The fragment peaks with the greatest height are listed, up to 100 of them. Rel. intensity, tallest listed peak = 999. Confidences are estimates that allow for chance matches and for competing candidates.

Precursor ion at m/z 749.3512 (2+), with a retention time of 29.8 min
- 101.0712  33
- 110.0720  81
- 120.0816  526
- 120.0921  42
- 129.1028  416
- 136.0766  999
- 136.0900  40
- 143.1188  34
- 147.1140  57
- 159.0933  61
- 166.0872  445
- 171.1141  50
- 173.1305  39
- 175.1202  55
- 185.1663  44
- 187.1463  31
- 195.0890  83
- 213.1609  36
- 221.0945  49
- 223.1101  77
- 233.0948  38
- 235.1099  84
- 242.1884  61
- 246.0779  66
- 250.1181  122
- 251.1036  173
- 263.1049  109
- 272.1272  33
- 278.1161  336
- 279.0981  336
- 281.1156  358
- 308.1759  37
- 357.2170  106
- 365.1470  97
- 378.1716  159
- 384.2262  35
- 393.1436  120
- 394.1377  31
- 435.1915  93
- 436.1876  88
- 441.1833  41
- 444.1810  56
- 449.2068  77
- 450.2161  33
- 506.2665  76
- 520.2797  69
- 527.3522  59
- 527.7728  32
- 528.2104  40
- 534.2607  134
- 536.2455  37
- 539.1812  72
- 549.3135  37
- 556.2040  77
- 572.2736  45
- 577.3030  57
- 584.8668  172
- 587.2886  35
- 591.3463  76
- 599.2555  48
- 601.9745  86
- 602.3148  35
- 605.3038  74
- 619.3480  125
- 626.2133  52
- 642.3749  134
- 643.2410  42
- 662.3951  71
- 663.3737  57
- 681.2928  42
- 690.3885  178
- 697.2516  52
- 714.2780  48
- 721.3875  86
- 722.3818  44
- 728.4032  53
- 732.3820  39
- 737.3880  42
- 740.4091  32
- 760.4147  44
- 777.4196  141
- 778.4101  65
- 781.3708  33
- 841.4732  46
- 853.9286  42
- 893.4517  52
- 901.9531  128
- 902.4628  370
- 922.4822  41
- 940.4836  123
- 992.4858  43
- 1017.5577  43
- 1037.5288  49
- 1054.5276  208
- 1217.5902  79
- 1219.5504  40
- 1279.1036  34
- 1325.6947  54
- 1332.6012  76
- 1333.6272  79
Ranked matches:
- IKDYVASYNYDF (99%)
Modifications: none
Monoisotopic mass: 1496.6824 Da
Mass error: +3.7 ppm
Matched intensity: 45%
Bond coverage: 10 of 11
Protein: Malate dehydrogenase (C3Y92_04735, A0A4P6HIF0)
Annotated peaks: {"120.0816": "imm. F", "136.0766": "imm. Y", "166.0872": "y1+", "242.1884": "b2+", "263.1049": "y2-H2O+", "281.1156": "y2+", "357.2170": "b3+", "365.1470": "internal SYN", "378.1716": "internal DYV", "393.1436": "internal NYD", "436.1876": "internal ASYN", "441.1833": "internal YNY", "444.1810": "y3+", "449.2068": "internal DYVA", "506.2665": "internal KDYV", "520.2797": "b4+", "527.7728": "b9++", "528.2104": "internal SYNY", "556.2040": "internal YNYD", "619.3480": "b5+", "662.3951": "a6+", "690.3885": "b6+", "777.4196": "b7+", "922.4822": "b8-H2O+", "940.4836": "b8+", "1054.5276": "b9+", "1217.5902": "b10+"}

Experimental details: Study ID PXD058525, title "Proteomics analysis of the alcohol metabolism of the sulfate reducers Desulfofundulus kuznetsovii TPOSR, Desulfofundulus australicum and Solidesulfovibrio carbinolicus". Sample conditions: material: cells; genotype: wild type; treatment: electron donor: ethanol; dose: 20 mM; medium: sulfate basal medium with cobalt and vitamin B12; time: mid-exponential phase. The protein sample was treated with trypsin for digestion. MS instrument: Orbitrap Exploris 480 | fragmentation: HCD.